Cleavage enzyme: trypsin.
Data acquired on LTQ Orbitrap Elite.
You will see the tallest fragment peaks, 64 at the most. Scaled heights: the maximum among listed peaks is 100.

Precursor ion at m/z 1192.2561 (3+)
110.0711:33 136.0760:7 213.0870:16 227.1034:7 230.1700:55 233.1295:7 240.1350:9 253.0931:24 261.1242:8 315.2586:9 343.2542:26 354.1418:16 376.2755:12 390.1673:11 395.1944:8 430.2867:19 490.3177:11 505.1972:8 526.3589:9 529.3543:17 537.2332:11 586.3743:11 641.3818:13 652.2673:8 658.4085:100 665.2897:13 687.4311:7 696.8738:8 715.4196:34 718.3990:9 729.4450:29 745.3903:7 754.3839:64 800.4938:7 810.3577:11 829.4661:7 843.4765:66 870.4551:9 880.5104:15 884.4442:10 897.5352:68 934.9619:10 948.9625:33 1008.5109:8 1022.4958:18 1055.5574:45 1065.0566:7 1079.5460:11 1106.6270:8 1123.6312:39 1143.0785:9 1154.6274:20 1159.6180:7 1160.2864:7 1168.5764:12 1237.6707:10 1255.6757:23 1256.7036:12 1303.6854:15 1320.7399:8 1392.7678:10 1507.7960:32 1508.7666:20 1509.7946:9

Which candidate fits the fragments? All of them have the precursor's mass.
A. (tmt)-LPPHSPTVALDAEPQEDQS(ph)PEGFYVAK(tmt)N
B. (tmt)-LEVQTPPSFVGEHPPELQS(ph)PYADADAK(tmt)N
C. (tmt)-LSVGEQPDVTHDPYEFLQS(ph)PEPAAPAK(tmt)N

Select C ((tmt)-LSVGEQPDVTHDPYEFLQS(ph)PEPAAPAK(tmt)N). b and y ions with a match: 2 for A, 3 for B and 20 for C.

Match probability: 0.99
Ion assignments:
m/z 110.0711: imm. H
m/z 136.0760: imm. Y
m/z 213.0870: internal PD
m/z 227.1034: internal PE
m/z 230.1700: intact tag
m/z 233.1295: internal PY-CO
m/z 240.1350: internal PAA
m/z 253.0931: internal HD
m/z 261.1242: internal PY
m/z 315.2586: a_1
m/z 343.2542: b_1
m/z 354.1418: internal THD
m/z 390.1673: internal PYE
m/z 395.1944: internal PEPA
m/z 430.2867: b_2
m/z 490.3177: y_2
m/z 526.3589: internal PAK(tmt)
m/z 529.3543: b_3
m/z 537.2332: internal PYEF
m/z 586.3743: b_4
m/z 641.3818: y_4-NH3
m/z 658.4085: y_4
m/z 665.2897: internal PDVTHD
m/z 696.8738: b_11++
m/z 715.4196: b_5
m/z 729.4450: y_5
m/z 754.3839: b_12++
m/z 843.4765: b_6
m/z 880.5104: y_7-NH3
m/z 884.4442: b_14++
m/z 897.5352: y_7
m/z 948.9625: b_15++
m/z 1022.4958: b_16++
m/z 1055.5574: b_8
m/z 1123.6312: y_9
m/z 1143.0785: b_18++
m/z 1154.6274: b_9
m/z 1237.6707: b_10-H2O
m/z 1255.6757: b_10